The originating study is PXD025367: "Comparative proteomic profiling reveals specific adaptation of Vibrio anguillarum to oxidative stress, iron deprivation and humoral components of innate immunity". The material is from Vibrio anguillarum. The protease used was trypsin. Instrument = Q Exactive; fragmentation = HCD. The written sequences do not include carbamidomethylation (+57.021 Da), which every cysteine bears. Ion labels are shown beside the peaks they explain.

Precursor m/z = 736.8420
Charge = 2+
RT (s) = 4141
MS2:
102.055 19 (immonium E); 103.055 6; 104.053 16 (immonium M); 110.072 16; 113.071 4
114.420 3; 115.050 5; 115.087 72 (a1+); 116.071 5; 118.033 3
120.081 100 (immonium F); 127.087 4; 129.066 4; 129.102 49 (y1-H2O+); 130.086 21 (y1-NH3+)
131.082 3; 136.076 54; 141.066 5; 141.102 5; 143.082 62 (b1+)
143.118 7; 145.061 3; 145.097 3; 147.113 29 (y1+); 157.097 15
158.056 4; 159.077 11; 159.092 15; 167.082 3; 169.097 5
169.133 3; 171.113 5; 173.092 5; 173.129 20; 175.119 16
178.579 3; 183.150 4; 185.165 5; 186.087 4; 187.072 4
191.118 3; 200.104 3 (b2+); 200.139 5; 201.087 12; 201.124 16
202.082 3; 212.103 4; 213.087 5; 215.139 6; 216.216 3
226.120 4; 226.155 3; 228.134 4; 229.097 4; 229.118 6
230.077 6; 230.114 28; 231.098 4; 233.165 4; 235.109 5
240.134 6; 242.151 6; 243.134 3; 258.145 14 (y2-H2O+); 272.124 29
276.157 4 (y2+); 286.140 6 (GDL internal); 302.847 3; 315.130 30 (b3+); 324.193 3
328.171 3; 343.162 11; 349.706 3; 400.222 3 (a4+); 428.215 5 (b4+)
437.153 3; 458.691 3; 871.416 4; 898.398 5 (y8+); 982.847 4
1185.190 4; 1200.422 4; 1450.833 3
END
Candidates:
#1 [Carbamyl]-VGDLFDMASFAEK (more likely than not, 80%)
#2 other (less likely, 20%)